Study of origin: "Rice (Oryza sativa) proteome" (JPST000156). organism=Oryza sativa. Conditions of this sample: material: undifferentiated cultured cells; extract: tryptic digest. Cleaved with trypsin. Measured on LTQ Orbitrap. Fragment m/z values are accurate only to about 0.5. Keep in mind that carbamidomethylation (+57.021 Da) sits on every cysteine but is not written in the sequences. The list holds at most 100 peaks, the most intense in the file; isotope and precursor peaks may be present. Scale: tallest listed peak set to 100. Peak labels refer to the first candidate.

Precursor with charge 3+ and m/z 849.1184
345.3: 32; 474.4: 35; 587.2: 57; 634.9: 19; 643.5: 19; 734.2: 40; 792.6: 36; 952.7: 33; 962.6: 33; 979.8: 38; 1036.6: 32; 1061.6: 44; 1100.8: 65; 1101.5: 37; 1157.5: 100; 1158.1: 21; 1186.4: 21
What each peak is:
m/z 345.3: y3
m/z 474.4: y4
m/z 587.2: y5
m/z 643.5: b12(2+)
m/z 734.2: y6
m/z 792.6: b15(2+)
m/z 962.6: y8
m/z 979.8: y18(2+) or b18(2+)
m/z 1036.6: b19(2+)
m/z 1061.6: y9
m/z 1100.8: b20(2+)
m/z 1157.5: b21(2+)
m/z 1186.4: b22(2+)
Ranked matches:
#1 KFSPQEAAQALNQAVDLFLEIGR (90%)
Mods: none
Molecular formula: C114H181N31O35
Theoretical neutral mass: 2544.3336 Da
Mass error: -0.1 ppm
Matched intensity: 83%
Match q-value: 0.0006
From protein: Alpha-soluble NSF attachment protein (Os08g0282400, A3BRI5)
Protein's organism: Oryza sativa
Order taken from the database: K1-N12, Q13-A14, D16-L17